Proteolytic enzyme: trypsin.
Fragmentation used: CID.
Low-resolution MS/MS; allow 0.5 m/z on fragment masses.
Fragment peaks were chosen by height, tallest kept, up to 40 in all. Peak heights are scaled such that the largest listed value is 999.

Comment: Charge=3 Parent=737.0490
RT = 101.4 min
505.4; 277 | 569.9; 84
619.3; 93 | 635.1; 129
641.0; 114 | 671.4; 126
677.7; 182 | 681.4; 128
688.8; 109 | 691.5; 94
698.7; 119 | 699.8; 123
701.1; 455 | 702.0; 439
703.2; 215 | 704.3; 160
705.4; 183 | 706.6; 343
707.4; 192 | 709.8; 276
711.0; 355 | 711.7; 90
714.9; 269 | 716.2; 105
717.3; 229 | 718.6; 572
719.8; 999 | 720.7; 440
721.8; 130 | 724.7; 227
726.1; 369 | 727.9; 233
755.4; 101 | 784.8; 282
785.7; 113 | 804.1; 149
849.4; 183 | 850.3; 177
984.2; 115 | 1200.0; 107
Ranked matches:
1) [Gln->pyro-Glu]-QSIAEEYPGLEPVLDDLLPK - very likely, 90%
Mods: cyclisation to pyroglutamate on the N-terminus
Chemical formula: C101H157N21O34
Calculated mass: 2208.1202 Da
Bond coverage: 6 of 19
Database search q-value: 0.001
Stretches of unproven order: Q1-E5, Y7-L10, P12-V13, D15-K20
Marked peaks: y14^2 = 784.8 | y9^2 = 505.4 | y15^2 = 849.4 | b15-H2O^2 or b7 = 804.1 | b13^2 = 698.7 | b14^2 = 755.4 | y10^2 = 569.9